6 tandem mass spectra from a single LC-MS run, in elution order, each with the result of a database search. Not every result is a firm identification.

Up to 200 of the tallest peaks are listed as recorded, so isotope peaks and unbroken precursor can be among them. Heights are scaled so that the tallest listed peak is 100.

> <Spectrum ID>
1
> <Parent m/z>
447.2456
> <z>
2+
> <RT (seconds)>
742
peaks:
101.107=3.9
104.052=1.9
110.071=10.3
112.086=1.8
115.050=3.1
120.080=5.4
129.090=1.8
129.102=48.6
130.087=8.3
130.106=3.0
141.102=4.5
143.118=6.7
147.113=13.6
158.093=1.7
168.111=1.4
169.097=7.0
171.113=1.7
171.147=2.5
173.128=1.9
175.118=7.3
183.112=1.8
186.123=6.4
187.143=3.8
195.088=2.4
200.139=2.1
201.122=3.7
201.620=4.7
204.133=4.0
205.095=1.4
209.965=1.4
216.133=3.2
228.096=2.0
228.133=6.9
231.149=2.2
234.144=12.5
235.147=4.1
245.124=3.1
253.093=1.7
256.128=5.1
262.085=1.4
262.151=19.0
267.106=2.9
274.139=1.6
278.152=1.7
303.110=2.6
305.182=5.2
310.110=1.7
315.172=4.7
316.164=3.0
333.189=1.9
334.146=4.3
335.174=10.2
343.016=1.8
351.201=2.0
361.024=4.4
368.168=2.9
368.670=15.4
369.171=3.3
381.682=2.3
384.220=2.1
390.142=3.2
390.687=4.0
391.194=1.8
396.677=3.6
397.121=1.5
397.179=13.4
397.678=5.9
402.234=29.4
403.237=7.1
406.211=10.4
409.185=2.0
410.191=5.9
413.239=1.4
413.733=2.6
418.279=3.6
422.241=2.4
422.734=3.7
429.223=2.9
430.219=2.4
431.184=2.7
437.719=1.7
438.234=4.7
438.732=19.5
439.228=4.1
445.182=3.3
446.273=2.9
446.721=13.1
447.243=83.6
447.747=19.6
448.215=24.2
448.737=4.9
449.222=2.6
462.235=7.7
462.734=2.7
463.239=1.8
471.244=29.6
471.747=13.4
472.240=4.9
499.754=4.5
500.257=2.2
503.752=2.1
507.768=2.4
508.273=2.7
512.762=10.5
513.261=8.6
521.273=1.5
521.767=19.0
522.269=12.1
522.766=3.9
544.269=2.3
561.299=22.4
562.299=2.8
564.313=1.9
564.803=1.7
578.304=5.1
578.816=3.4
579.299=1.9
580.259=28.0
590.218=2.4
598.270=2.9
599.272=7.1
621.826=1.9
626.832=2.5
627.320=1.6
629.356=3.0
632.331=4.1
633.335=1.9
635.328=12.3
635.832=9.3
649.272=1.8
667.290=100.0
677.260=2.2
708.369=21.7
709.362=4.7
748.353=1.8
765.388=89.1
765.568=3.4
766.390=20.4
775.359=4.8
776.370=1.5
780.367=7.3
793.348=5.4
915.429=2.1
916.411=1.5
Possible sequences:
  KGFLGESR | high
Formula: C39H64N12O12
Monoisotopic mass: 892.4767 Da
Precursor error: -0.0 ppm
Order not fixed by the main ion series: L4-E6
Assigned peaks: y7 = 765.39, precursor^2 = 447.24, y5 = 561.30, y6 = 708.37, y7 13C = 766.39, precursor^2 13C = 447.75, precursor-NH3^2 = 438.73, y2 = 262.15, y1 = 175.12, b2-NH3 = 169.10, b2 = 186.12, imm(F) = 120.08, precursor-H2O^2 = 438.23, b6 = 632.33, a1 = 101.11, y2-NH3 = 245.12, b3-NH3 = 316.16, y5 13C = 562.30, y4-NH3 = 431.18, y5-NH3 = 544.27, b3 = 333.19, b6 13C = 633.34, y7-NH3 = 748.35, imm(R-NH3) = 112.09, y1-NH3 = 158.09, b2-H2O = 168.11

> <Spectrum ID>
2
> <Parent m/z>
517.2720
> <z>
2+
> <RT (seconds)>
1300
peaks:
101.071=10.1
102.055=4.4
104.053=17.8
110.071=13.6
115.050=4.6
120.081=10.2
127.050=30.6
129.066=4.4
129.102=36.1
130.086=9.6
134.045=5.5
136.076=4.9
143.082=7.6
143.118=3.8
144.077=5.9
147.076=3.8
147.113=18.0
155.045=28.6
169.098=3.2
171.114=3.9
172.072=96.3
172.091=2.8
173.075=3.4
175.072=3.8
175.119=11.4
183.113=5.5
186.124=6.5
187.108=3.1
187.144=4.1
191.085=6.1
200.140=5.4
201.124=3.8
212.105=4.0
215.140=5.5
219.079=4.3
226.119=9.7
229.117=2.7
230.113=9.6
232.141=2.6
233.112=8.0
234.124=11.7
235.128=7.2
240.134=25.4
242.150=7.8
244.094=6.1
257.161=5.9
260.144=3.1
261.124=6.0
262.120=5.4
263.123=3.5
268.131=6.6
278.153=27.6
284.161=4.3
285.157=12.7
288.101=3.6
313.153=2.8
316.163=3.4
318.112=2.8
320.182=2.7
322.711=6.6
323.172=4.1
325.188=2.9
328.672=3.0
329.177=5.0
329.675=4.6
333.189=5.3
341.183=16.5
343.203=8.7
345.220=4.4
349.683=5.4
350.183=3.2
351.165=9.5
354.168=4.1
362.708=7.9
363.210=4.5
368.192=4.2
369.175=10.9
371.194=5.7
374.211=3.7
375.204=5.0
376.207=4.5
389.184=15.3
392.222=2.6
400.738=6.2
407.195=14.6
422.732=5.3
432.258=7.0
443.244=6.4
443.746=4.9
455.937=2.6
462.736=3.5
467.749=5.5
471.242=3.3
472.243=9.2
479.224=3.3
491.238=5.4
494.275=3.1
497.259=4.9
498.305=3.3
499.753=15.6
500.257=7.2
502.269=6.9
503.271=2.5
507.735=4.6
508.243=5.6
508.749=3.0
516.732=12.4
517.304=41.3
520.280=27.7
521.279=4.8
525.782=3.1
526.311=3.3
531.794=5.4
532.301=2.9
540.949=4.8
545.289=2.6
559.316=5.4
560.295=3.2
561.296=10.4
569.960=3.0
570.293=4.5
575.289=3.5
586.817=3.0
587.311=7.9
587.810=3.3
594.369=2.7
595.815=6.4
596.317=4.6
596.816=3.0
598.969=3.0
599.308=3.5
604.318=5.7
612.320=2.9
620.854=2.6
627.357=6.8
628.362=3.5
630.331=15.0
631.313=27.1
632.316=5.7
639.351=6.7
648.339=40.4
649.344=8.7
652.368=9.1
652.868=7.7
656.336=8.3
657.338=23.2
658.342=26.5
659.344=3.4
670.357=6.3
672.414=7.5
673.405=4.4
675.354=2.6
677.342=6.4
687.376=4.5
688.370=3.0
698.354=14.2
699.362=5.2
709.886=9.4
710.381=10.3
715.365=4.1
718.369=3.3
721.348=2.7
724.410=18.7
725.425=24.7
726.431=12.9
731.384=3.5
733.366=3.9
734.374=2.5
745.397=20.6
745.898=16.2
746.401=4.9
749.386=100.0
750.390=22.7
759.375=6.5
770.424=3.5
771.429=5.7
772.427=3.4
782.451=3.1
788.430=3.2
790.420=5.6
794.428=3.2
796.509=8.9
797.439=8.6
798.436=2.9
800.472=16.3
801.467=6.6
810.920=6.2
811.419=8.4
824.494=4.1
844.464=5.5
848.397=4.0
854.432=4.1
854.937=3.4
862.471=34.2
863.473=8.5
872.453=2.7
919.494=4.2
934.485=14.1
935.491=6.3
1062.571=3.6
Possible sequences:
  GNLTQLEMK | high
Formula: C43H76N12O15S
Monoisotopic mass: 1032.5274 Da
Precursor error: +2.0 ppm
Order not fixed by the main ion series: G1-N2
Assigned peaks: y6 = 749.39, b2 = 172.07, y5 = 648.34, y1-H2O = 129.10, y7 = 862.47, b2-NH3 = 155.05, y4 = 520.28, y2 = 278.15, y5-NH3 = 631.31, y6 13C = 750.39, y1 = 147.11, imm(M) = 104.05, y3-H2O = 389.18, y5-H2O = 630.33, y3 = 407.20, b3 = 285.16, b4-NH3 = 369.18, imm(Q) = 101.07, int. TQ = 230.11, y1-NH3 = 130.09, int. TQLE = 472.24, y5 13C = 649.34, y7 13C = 863.47, int. QL = 242.15, y4-H2O = 502.27, b3-NH3 = 268.13, y2-NH3 = 261.12, a3 = 257.16, a2 = 144.08, y5-NH3 13C = 632.32, int. QLE = 371.19, y7-H2O = 844.46, int. LT = 215.14, y7-H2O^2 = 422.73, y4 13C = 521.28, imm(E) = 102.06, b4-H2O = 368.19, int. LT-CO = 187.14, int. TQ-H2O = 212.11, y5-NH3^2 = 316.16, b2 13C = 173.08, y2-H2O = 260.14, y4-H2O 13C = 503.27
Looks chimeric with: NFLPPESAR [z=2] - y1 = 175.12, b2 = 262.12, y3 = 333.19, b3 = 375.20, y6 = 656.34, b6 = 698.35

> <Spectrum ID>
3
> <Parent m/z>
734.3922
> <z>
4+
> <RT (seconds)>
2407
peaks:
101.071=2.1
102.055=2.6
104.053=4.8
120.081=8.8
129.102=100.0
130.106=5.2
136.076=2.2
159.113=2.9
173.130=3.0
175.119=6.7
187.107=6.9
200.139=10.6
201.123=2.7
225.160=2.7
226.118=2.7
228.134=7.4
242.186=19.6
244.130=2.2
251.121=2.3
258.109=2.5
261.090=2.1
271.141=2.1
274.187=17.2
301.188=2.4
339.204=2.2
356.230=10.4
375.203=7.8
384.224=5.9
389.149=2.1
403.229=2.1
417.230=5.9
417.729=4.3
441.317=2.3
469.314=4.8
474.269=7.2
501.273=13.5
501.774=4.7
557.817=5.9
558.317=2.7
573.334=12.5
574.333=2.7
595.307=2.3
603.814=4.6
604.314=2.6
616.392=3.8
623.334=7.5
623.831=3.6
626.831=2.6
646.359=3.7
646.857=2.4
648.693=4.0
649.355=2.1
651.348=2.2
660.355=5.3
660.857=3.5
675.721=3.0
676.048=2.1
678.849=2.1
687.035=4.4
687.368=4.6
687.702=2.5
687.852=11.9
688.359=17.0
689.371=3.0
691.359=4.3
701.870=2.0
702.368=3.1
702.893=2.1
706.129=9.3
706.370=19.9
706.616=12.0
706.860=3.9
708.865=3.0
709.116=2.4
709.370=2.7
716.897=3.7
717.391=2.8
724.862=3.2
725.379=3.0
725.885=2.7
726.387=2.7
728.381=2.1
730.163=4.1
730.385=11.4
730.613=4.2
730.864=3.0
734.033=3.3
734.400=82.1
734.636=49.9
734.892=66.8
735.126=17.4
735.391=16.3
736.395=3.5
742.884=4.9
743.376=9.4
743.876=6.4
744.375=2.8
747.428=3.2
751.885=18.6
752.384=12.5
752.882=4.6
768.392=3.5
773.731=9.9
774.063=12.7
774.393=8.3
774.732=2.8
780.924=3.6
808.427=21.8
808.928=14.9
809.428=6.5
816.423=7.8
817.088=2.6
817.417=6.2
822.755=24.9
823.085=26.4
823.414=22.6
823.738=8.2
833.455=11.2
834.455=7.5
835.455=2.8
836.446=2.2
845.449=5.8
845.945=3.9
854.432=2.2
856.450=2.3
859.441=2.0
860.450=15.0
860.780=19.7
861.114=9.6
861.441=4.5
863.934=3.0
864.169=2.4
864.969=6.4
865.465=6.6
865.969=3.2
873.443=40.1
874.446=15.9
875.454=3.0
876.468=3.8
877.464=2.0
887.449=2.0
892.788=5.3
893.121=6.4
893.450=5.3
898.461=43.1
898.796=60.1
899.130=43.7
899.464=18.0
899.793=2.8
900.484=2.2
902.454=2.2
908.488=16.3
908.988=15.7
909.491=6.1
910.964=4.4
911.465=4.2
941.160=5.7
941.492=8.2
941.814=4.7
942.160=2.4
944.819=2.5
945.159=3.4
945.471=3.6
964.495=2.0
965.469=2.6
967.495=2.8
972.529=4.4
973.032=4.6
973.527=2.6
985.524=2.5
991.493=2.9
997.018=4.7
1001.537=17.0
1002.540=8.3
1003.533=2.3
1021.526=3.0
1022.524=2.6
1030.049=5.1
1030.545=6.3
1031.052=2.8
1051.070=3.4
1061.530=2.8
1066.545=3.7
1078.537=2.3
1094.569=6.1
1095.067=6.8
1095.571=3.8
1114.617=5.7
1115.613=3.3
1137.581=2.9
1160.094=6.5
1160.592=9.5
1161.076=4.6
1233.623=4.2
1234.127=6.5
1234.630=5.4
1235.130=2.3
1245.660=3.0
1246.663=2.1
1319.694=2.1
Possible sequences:
  LKNLFMEDKSIIQEMIKGQDVAEVR | high
Formula: C128H216N34O40S2
Monoisotopic mass: 2933.5354 Da
Precursor error: +1.4 ppm
Order not fixed by the main ion series: none
Assigned peaks: y23^3 13C = 898.80, y23^3 13C2 = 899.13, y23^3 = 898.46, y8 = 873.44, y21^3 13C = 823.09, y21^3 = 822.76, y21^3 13C2 = 823.41, y14^2 = 808.43, y22^3 13C = 860.78, b2 = 242.19, y13^2 = 751.89, y23^3 13C3 = 899.46, y2 = 274.19, y6 = 688.36, y9 = 1001.54, y16^2 = 908.49, y8 13C = 874.45, y16^2 13C = 908.99, y22^3 = 860.45, y14^2 13C = 808.93, y9^2 = 501.27, y20^3 13C = 774.06, y13^2 13C = 752.38, y5 = 573.33, y12^2 = 687.85, int. NL-CO = 200.14, b3 = 356.23, y20^3 = 773.73, y22^3 13C2 = 861.11, y20^2 13C = 1160.59, y13-NH3^2 = 743.38, imm(F) = 120.08, y9 13C = 1002.54, y20^3 13C2 = 774.39, y24^3 13C = 941.49, int. NLF = 375.20, y7 = 816.42, y11^2 = 623.33, int. NL = 228.13, y4 = 474.27, y19^2 13C = 1095.07, y1 = 175.12, y15^2 13C = 865.47, y21^2 13C = 1234.13, y14^2 13C2 = 809.43, y20^2 = 1160.09, y13-NH3^2 13C = 743.88, y15^2 = 864.97, y18^2 13C = 1030.55, y16^2 13C2 = 909.49, y19^2 = 1094.57, y10^2 = 557.82, b14^2 = 845.45, y24^3 = 941.16, y10 = 1114.62, y21^2 13C2 = 1234.63, b11^2 = 660.36, y18^2 = 1030.05, y13-H2O^2 = 742.88, b4 = 469.31, imm(M) = 104.05, y9^2 13C = 501.77, y13^2 13C2 = 752.88, b10^2 = 603.81, y17^2 13C = 973.03, y18^3 13C = 687.37, y22^3 13C3 = 861.44, y18^3 = 687.04, y17^2 = 972.53, b15^2 = 910.96, b15^2 13C = 911.47, y21^2 = 1233.62, y17^3 = 648.69, b14^2 13C = 845.95, y19^2 13C2 = 1095.57, b7 = 876.47, b12^2 = 716.90, b13^2 = 780.92, y11^2 13C = 623.83, b11^2 13C = 660.86, b18-H2O^2 = 1051.07, y10 13C = 1115.61, b6 = 747.43, y15^2 13C2 = 865.97, int. SI-CO = 173.13, y8 13C2 = 875.45, y18-NH3^2 = 1021.53, y11 = 1245.66, b8 = 991.49, y13-NH3^2 13C2 = 744.38, y20^3 13C3 = 774.73, y18^2 13C2 = 1031.05, y5 13C = 574.33, y10^2 13C = 558.32, int. SI = 201.12, b2-NH3 = 225.16, imm(E) = 102.06, b10^2 13C = 604.31, y17^2 13C2 = 973.53, int. QE = 258.11, y18^3 13C2 = 687.70, a4 = 441.32, b10-NH3^2 = 595.31, y15-NH3^2 = 856.45, y21^2 13C3 = 1235.13, b3-NH3 = 339.20, b11-H2O^2 = 651.35, int. DK = 244.13, b14-H2O^2 = 836.45, b15-NH3^2 = 902.45, b11 = 1319.69, imm(Q) = 101.07, int. QEM = 389.15, int. ME = 261.09, y12-H2O^2 = 678.85, y3 = 403.23, y11 13C = 1246.66, b7 13C = 877.46, b7-NH3 = 859.44

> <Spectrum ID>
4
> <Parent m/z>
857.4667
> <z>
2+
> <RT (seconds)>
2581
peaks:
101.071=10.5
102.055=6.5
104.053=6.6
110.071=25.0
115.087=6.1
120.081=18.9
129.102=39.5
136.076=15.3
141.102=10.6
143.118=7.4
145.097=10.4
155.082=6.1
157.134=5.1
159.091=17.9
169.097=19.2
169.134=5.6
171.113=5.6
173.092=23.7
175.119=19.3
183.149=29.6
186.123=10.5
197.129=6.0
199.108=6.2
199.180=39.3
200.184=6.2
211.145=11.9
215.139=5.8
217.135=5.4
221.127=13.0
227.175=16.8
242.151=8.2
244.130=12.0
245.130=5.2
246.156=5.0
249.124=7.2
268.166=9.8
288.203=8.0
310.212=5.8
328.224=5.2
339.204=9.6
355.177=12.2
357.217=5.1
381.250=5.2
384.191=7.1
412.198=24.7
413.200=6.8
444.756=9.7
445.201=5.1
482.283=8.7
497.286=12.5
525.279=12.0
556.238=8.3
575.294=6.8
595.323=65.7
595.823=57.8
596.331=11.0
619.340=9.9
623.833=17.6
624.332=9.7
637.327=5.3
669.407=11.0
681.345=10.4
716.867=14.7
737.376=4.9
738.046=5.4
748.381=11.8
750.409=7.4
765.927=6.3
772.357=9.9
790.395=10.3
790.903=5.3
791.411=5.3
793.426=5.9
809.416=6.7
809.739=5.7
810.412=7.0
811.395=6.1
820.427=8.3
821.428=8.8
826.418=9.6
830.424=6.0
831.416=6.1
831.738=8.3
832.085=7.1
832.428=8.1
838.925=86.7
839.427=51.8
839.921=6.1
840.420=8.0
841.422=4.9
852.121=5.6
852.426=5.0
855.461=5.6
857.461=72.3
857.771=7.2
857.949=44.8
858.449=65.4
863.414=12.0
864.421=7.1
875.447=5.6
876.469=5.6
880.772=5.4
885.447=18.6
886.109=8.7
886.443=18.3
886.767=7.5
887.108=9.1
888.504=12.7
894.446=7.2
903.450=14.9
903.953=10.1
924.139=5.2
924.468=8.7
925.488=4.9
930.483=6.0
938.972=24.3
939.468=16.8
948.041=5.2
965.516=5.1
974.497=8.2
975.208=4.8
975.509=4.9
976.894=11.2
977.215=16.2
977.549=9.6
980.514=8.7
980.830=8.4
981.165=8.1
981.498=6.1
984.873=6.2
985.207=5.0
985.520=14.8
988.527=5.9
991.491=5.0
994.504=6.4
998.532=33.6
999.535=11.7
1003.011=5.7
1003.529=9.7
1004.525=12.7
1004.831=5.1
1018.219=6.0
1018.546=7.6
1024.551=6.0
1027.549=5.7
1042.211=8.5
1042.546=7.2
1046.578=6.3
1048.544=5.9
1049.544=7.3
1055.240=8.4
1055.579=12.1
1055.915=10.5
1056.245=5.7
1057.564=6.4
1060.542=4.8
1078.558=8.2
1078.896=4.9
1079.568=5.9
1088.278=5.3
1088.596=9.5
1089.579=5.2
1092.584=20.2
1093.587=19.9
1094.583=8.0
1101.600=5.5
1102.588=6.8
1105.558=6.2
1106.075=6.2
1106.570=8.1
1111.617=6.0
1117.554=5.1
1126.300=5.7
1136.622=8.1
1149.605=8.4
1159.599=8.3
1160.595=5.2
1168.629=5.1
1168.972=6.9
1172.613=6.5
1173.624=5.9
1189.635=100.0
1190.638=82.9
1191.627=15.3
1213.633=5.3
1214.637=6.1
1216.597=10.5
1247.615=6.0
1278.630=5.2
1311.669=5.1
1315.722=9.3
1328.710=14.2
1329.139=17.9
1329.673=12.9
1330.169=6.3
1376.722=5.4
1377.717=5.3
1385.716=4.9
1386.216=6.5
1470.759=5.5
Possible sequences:
  GIPAWPPYYPLGLNR | fairly high
Formula: C84H120N20O19
Monoisotopic mass: 1712.9039 Da
Precursor error: +8.7 ppm
Order not fixed by the main ion series: G1-I2, P7-Y9, P10-N14
Assigned peaks: y10 = 1189.64, y10 13C = 1190.64, precursor^2 = 857.46, y10^2 = 595.32, y10^2 13C = 595.82, y9 = 1092.58, y9 13C = 1093.59, y1 = 175.12, imm(W) = 159.09, imm(Y) = 136.08, a5 = 497.29, int. PAW = 355.18, b5 = 525.28, y6 = 669.41, b3 = 268.17, b4 = 339.20, y14-NH3^2 = 820.43, y9 13C2 = 1094.58, a2 = 143.12, y10-NH3 = 1172.61, y10-NH3 13C = 1173.62, b2 = 171.11, int. PLGL = 381.25

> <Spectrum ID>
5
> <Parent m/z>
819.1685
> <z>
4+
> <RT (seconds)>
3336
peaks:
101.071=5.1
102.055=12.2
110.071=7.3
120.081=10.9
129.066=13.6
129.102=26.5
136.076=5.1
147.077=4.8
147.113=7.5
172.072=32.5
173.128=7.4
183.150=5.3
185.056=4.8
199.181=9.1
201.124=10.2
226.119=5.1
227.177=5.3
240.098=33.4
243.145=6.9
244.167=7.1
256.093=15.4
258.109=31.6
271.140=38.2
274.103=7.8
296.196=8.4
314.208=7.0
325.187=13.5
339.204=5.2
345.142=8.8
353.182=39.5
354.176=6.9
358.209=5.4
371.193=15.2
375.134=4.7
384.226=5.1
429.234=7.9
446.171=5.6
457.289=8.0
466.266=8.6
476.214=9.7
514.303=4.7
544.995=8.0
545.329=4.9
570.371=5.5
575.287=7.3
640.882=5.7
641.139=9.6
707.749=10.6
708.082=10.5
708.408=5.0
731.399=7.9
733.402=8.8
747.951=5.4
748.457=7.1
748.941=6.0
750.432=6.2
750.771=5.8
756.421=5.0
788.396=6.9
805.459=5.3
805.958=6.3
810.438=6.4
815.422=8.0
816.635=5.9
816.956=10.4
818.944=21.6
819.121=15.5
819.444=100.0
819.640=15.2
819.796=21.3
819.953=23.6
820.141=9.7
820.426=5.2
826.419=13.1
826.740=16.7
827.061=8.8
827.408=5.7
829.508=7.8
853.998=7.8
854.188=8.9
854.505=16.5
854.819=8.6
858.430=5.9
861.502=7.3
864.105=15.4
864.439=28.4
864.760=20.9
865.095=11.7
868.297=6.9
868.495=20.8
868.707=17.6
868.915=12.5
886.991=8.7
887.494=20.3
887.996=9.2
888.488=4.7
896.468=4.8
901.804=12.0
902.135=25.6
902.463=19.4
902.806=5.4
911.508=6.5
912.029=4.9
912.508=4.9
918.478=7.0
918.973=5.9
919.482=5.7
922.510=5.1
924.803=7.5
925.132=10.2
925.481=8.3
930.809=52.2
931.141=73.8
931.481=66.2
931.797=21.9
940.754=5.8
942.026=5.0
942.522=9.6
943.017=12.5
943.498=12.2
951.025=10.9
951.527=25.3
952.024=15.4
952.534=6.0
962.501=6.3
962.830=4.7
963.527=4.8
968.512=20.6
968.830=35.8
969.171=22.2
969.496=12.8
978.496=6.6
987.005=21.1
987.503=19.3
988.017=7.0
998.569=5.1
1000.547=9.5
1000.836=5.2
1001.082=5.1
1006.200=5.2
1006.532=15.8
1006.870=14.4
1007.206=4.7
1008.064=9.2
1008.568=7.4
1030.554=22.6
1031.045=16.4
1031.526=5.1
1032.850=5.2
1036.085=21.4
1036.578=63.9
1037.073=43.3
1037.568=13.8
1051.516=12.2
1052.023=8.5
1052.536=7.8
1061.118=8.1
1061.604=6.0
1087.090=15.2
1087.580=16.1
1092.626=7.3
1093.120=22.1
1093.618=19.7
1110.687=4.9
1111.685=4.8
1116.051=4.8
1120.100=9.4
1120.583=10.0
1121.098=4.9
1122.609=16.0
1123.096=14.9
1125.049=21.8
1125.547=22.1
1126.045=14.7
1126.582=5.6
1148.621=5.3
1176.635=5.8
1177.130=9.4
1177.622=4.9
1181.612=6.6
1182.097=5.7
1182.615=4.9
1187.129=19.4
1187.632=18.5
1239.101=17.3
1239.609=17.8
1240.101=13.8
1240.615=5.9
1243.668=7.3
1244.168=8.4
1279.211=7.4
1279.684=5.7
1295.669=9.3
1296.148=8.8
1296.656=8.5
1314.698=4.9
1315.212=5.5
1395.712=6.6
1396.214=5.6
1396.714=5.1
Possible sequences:
  EQLLSLLDIFEHTASDLEETQKSIEKEK | fairly high
Formula: C143H233N35O52
Monoisotopic mass: 3272.6664 Da
Precursor error: -6.6 ppm
Order not fixed by the main ion series: E1-Q2, T13-D16, L17-Q21, S23-E27
Assigned peaks: y24^3 13C = 931.14, y24^3 13C2 = 931.48, y24^3 = 930.81, b3-H2O = 353.18, b2-H2O = 240.10, b2 = 258.11, y22^3 13C = 864.44, y1-H2O = 129.10, y23^3 13C = 902.14, y19^2 13C = 1125.55, y19^2 = 1125.05, y17^2 = 987.01, y25^3 = 968.51, y23^3 13C2 = 902.46, y17^2 13C = 987.50, y21^2 13C = 1239.61, y21^2 = 1239.10, y26^3 13C = 1006.53, y22^3 = 864.11, int. ASD-H2O = 256.09, b3 = 371.19, y19^2 13C2 = 1126.05, y26^3 13C2 = 1006.87, y21^2 13C2 = 1240.10, y21^3 = 826.42, a1 = 102.06, y18^2 = 1051.52, y23^3 = 901.80, imm(F) = 120.08, y22^2 = 1295.67, y6 = 733.40, b4-H2O = 466.27, y18^2 13C = 1052.02, int. LLS-H2O = 296.20, y12^2 = 731.40, int. SLLD = 429.23, int. ASD = 274.10, y1 = 147.11, imm(H) = 110.07, y7 = 861.50, y16^2 = 918.48, int. LLS = 314.21, y17-NH3^2 = 978.50, y20^2 = 1181.61, y24^2 = 1395.71, y16^2 13C = 918.97, y16^2 13C2 = 919.48, y24^2 13C = 1396.21, y6-H2O^2 = 358.21, y26^3 = 1006.20, imm(Q) = 101.07, y24^2 13C2 = 1396.71, y19-H2O^2 = 1116.05, y26^3 13C3 = 1007.21
Looks chimeric with: GNVIGIQYDGLDVLLKELGVNPK [z=3] - b2 = 172.07, y2 = 244.17, b3 = 271.14, b4 = 384.23, y5 = 514.30, y10 = 1110.69

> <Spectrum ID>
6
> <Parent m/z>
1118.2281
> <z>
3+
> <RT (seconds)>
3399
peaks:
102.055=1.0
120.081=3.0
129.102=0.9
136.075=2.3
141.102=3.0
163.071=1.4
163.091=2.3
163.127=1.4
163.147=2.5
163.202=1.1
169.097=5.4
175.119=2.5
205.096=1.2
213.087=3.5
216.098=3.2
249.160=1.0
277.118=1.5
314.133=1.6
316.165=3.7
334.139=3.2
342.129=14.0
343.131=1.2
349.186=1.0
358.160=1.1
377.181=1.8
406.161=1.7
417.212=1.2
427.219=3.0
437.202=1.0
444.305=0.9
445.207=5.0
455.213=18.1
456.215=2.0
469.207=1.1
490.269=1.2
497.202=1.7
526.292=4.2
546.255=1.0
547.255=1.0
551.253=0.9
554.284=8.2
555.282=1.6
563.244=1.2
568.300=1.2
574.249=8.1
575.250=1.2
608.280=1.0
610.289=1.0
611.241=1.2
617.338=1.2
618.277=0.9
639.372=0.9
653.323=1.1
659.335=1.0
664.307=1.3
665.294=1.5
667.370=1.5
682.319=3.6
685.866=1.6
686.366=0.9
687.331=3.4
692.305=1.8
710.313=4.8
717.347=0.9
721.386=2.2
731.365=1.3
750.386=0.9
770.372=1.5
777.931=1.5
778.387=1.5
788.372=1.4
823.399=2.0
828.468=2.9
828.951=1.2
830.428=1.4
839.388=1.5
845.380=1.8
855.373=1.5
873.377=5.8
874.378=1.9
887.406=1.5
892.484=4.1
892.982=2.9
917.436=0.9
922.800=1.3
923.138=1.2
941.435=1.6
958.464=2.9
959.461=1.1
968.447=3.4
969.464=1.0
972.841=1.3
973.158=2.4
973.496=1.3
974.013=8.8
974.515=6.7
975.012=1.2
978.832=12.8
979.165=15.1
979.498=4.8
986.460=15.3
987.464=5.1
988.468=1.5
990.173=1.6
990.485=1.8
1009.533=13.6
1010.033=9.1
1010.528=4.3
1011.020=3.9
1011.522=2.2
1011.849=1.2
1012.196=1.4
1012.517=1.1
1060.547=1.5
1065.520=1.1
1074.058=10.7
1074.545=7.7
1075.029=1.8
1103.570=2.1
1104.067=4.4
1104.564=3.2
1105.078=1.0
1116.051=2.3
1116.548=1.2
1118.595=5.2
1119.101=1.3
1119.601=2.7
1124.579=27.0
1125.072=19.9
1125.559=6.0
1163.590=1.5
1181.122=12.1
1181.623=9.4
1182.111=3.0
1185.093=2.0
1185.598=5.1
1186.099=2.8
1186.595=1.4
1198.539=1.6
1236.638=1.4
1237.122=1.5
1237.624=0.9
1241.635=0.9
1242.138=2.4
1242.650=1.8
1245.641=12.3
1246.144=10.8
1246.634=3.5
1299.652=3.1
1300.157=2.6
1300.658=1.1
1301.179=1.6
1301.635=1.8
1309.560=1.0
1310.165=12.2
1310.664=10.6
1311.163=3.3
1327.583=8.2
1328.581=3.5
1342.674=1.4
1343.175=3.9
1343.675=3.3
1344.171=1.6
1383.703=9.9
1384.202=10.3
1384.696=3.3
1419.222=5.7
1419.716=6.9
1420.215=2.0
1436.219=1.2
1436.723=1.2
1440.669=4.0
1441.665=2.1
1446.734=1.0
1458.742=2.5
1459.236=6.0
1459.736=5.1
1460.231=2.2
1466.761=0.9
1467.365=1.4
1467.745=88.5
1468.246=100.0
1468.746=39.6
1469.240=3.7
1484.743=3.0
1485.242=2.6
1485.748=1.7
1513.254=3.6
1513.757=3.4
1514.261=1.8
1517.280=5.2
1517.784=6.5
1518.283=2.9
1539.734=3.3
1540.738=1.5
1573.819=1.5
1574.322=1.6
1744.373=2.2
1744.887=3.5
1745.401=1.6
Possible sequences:
  TNIGPWSDLYSVGATFYALLTGNPPDRAEAR | low
Assigned peaks: y22^2 13C = 1185.60, y21^2 13C = 1104.07, y25^2 13C = 1343.18, y25^2 13C2 = 1343.68, b2 = 216.10, y21^2 13C2 = 1104.56, imm(F) = 120.08, y22^2 13C2 = 1186.10, y1 = 175.12, y23^2 13C = 1242.14, imm(Y) = 136.08, y21^2 = 1103.57, y22^2 = 1185.09, y23^2 13C2 = 1242.65, y25^2 13C3 = 1344.17, y22^2 13C3 = 1186.60, y25^2 = 1342.67, y10-NH3 = 1065.52, imm(E) = 102.06, y23^2 = 1241.64

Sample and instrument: The sample originates from Akkermansia muciniphila ATCC BAA-835. Sample conditions: strain: MucT (ATCC BAA-835); material: cells; medium: basal medium; treatment: vehicle control; time: 12 h. The digesting enzyme was trypsin. The peptide ions were fragmented by HCD; the mass spectrometer was Orbitrap Exploris 480.